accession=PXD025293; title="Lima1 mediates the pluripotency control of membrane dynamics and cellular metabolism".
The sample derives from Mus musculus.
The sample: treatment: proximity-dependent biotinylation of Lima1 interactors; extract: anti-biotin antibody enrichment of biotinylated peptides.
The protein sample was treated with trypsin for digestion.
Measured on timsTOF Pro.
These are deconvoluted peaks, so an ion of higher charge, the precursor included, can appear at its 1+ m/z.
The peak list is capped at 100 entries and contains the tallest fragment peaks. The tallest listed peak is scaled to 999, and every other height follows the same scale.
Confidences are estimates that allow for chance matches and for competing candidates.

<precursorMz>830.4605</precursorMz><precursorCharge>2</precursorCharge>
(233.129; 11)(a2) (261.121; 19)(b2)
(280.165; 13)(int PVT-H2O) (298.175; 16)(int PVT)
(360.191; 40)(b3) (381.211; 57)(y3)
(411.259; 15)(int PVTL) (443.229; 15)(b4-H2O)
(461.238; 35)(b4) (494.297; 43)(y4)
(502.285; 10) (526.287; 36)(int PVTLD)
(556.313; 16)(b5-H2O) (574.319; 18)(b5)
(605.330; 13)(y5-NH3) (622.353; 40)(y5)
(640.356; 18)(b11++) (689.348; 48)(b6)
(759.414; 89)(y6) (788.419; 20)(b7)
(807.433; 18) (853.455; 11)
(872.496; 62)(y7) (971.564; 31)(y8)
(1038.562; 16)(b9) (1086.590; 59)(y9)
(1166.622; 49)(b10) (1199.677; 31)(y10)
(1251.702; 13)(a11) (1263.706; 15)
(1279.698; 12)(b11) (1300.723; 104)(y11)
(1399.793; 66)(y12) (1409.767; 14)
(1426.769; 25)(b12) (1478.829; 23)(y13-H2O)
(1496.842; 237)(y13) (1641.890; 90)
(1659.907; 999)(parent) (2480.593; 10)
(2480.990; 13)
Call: YPVTLDVLHQIFSK 99%
PTMs: none | Precursor error: +2.0 ppm | Cleavages seen: 12 of 13 | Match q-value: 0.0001 | Cleavage: one end was not made by the enzyme | Order not shown by the fragments: S13-K14